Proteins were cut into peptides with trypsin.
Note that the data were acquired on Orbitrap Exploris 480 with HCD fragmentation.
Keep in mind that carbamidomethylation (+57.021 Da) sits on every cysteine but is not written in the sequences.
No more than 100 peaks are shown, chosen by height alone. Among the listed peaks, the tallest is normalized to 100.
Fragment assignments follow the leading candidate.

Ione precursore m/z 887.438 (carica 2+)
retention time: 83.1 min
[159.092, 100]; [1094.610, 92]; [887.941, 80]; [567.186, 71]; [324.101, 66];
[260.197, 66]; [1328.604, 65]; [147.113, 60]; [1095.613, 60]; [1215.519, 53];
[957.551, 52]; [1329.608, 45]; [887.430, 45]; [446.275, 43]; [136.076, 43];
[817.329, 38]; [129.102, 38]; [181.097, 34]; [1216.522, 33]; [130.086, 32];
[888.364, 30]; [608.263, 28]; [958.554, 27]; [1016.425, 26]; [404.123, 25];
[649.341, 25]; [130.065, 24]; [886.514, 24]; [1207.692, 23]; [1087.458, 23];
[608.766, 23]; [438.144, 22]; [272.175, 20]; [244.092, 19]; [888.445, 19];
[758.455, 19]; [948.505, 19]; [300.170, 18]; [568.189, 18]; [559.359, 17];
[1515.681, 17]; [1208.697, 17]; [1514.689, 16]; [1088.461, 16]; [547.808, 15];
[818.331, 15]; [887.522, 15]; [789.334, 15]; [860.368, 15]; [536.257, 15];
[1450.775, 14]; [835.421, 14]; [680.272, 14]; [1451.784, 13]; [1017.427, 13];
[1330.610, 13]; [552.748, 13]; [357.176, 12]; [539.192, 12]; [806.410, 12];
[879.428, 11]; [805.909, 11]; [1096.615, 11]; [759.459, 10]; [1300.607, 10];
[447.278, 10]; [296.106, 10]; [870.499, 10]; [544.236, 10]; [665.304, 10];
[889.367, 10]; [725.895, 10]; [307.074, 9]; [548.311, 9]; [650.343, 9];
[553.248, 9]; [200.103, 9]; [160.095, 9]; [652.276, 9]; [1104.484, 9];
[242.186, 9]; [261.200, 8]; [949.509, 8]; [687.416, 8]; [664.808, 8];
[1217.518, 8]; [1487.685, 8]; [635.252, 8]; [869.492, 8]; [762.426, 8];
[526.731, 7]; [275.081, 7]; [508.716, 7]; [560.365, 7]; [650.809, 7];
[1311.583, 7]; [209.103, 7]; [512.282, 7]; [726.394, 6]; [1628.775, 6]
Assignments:
mz,ion
159.092,immonium W
1094.610,y9
567.186,b4
324.101,b2
260.197,y2
1328.604,b11
147.113,y1
1095.613,y9 isotope
1215.519,b10
957.551,y8
1329.608,b11 isotope
446.275,y3
136.076,immonium Y
817.329,b6
129.102,y1-18
1216.522,b10 isotope
130.086,y1-17
608.263,b10^2+
958.554,y8 isotope
1016.425,b8
404.123,internal-CNE
1207.692,y10
1087.458,b9
608.766,b10^2+ isotope
438.144,b3
272.175,internal-LW-28
244.092,internal-NE
758.455,y6
300.170,internal-LW
568.189,b4 isotope
559.359,y4
1515.681,b12 isotope
1208.697,y10 isotope
1514.689,b12
1088.461,b9 isotope
547.808,y9^2+
818.331,b6 isotope
789.334,a6
1450.775,y12
680.272,b5
1451.784,y12 isotope
1017.427,b8 isotope
1330.610,b11 2nd isotope
357.176,internal-NEI
539.192,a4
806.410,y13^2+ isotope
805.909,y13^2+
1096.615,y9 2nd isotope
759.459,y6 isotope
1300.607,a11
447.278,y3 isotope
296.106,a2
544.236,b9^2+
665.304,b11^2+ isotope
725.895,y12^2+
548.311,y9^2+ isotope
200.103,internal-AQ
160.095,immonium W isotope
652.276,a5
242.186,y2-18
261.200,y2 isotope
687.416,y5
664.808,b11^2+
1217.518,b10 2nd isotope
869.492,y7-17
275.081,internal-CN
508.716,b8^2+
560.365,y4 isotope
1311.583,b11-17
209.103,internal-HA
726.394,y12^2+ isotope
Potential peptides:
1. YCNEIHAQAQLWLK [almost certain, 99%]
Matched intensity: 77%; Backbone bonds with an ion: 12 of 13; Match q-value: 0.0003; Precursor neutral mass: 1772.861 Da; Peptide ends: one end was not made by the enzyme